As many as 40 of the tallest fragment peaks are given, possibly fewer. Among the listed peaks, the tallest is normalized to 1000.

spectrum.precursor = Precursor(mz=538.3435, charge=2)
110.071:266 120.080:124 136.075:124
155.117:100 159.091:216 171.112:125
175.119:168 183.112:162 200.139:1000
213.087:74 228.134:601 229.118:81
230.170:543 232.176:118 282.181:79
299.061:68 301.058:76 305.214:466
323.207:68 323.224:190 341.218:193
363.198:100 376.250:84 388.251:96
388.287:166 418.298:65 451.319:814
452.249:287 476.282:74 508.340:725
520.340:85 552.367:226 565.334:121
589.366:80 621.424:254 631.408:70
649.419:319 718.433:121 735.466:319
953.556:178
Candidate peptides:
#1 NLINLGK(tmtpro): 98%
Elemental formula: C42[13C]7H87N11[15N]2O13 | Matched intensity: 52% | Bond coverage: 5 of 6 | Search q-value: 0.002 | Source protein: BAR/IMD domain-containing adapter protein 2-like 1 (Baiap2l1, Q9DBJ3) | Position in protein: 29-35 | Protein's organism: Mus musculus | Precursor neutral mass: 1074.672 Da
Peak identities: 171.112: int LG | 200.139: a2 | 228.134: b2 | 305.214: intact tag | 323.207: b3-H2O | 341.218: b3 | 451.319: y1 | 508.340: y2 | 621.424: y3 | 718.433: y4-NH3 | 735.466: y4

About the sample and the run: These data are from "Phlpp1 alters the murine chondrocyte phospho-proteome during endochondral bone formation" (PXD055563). The origin of the sample is Mus musculus. Sample details: material: chondrocytes; extract: total protein (unenriched); fraction: 09. Protein digestion was performed with trypsin. Analysis was carried out on Orbitrap Fusion Lumos.